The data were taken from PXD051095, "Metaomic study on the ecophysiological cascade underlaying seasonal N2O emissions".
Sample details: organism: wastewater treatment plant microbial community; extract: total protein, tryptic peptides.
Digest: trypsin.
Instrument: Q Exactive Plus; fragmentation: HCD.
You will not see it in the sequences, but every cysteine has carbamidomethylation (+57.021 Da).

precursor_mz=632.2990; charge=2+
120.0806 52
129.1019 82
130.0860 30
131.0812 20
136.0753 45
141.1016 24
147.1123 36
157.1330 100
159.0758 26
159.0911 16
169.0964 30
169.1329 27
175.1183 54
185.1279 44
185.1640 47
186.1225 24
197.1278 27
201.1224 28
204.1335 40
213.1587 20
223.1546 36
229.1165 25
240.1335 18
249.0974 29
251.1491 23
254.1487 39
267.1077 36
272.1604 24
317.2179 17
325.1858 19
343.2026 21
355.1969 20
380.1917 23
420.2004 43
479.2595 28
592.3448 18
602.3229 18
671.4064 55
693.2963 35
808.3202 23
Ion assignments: 175.1183 y1, 420.2004 y4, 693.2963 y7, 808.3202 y8, 185.1279 b2, 272.1604 b3, 254.1487 b3-18, 325.1858 b4-18, 157.1330 a2
Suggested sequence: AISALN[+0.9840]GTDMGGR
Match confidence: 99%
Other contenders: none
Mods: deamidation on N6 | Chemical formula: C50H86N16O20S | Mass error: -7.2 ppm | Explained intensity: 29% | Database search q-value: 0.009 | Source protein: Putative RNA-binding protein RbpA (NIDE3327, D8PIC8) | Order not shown by the fragments: A1-I2, A4-L5, G7-D9, M10-G12